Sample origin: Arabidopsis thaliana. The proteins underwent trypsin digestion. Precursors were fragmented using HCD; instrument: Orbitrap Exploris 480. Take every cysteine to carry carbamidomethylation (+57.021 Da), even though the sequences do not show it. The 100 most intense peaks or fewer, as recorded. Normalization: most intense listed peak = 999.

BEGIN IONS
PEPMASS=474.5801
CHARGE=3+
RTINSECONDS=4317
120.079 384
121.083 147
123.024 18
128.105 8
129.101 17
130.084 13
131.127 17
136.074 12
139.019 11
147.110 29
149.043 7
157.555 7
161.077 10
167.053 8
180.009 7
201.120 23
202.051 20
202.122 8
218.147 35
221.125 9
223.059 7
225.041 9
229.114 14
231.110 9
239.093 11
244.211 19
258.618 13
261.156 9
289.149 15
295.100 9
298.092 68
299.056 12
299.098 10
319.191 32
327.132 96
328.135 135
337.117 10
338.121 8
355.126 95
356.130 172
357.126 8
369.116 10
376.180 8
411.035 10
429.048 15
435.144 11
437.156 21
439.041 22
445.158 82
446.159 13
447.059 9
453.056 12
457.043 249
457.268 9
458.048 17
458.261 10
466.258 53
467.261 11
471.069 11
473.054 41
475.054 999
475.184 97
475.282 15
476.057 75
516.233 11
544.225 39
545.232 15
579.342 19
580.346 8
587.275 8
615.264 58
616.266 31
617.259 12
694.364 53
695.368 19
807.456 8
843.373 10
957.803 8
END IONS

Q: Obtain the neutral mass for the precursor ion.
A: (m/z − 1.00728) × 3 = 1420.718 Da.

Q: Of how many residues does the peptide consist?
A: A total of 12 residues.

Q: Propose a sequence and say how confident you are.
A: CHFVAIDIFTAK [very strong, 99%]

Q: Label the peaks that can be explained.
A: immonium F at 120.079, b(3) at 445.158, b(2) at 298.092, b(5) at 615.264, y(4) at 466.258, y(6) at 694.364, b(4) at 544.225, y(2) at 218.147, y(3) at 319.191, b(5) 13C at 616.266, y(1) at 147.110, y(2)-NH3 at 201.120, y(6) 13C at 695.368, y(5) at 579.342, y(1)-H2O at 129.101, b(4) 13C at 545.232, int ID at 229.114, y(1)-NH3 at 130.084, b(3) 13C at 446.159, a(4) at 516.233, y(4) 13C at 467.261, b(2) 13C at 299.098, b(7) at 843.373, int IF at 261.156, y(7) at 807.456, y(5) 13C at 580.346, int DIF at 376.180, y(2)-NH3 13C at 202.122

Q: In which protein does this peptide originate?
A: Eukaryotic translation initiation factor 5A-2 (ELF5A-2, Q93VP3), residues 57 to 68 (not unique: other genes encoding it, 2).

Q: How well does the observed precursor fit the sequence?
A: m/z (calc) = 474.5797; error = +0.8 ppm.

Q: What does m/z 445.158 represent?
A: mz=445.158; ion=b(3); description=the first 3 residues (CHF), charge 1+